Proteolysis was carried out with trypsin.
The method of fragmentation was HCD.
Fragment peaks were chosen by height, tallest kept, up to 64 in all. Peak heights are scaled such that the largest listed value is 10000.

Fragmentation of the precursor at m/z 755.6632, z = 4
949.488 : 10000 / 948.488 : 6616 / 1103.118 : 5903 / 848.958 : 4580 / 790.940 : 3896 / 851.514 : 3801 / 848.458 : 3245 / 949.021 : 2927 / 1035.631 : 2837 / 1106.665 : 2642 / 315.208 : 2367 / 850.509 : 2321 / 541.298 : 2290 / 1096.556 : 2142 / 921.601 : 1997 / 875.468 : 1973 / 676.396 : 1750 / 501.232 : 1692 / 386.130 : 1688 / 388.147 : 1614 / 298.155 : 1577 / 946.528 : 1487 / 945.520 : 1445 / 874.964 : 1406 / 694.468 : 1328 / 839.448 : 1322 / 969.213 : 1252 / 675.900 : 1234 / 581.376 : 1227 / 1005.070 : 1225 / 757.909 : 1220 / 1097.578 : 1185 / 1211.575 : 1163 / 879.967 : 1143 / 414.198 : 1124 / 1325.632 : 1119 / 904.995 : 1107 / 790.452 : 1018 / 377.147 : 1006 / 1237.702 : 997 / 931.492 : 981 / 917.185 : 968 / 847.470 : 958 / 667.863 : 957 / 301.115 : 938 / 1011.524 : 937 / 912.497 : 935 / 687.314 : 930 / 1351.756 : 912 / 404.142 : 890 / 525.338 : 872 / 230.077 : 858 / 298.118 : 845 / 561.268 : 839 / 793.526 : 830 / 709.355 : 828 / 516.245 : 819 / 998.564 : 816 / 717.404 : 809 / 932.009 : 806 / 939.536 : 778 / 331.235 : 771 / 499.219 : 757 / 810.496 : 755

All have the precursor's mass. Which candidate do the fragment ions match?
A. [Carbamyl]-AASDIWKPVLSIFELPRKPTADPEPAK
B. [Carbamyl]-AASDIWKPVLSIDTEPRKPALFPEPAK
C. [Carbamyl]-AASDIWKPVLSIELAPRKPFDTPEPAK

Answer: B

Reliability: 99%
Assigned peaks:
315.208 → y3
388.147 → b4
501.232 → b5
541.298 → y5
675.900 → y12++
676.396 → y12++ 13C
687.314 → b6
790.940 → y14++
839.448 → y15-H2O++
848.458 → y15++
848.958 → y15++ 13C
904.995 → y16++
945.520 → y25+++
969.213 → y26+++
1005.070 → y18++
1011.524 → b9
1103.118 → y20++